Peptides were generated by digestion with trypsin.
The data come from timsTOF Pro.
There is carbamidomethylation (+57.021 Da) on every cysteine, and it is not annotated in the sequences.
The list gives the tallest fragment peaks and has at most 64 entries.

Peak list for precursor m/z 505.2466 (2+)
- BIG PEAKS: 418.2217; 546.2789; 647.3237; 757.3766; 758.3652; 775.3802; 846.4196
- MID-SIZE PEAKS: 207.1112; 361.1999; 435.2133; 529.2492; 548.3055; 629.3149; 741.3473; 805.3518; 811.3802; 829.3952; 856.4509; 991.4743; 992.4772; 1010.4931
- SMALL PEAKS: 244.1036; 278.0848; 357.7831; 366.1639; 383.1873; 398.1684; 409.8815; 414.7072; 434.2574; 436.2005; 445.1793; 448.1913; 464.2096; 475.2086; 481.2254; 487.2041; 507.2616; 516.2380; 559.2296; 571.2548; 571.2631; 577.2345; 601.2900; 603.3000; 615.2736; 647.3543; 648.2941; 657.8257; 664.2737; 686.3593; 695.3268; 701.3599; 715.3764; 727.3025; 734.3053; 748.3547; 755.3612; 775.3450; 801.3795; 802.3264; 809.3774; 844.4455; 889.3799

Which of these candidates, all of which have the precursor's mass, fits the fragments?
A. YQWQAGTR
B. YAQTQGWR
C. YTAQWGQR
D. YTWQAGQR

The peptide is YAQTQGWR (B). The counts of b and y ions that match are 1 for A, 7 for B, 3 for C and 1 for D.

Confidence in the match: 0.99
Fragment annotation:
- 207.11: a2
- 361.20: y2
- 414.71: y7-18(2+)
- 418.22: y3
- 464.21: b4
- 529.25: y4-17
- 546.28: y4
- 629.31: y5-18
- 647.32: y5
- 757.38: y6-18
- 758.37: y6-17
- 775.38: y6
- 829.40: y7-17
- 846.42: y7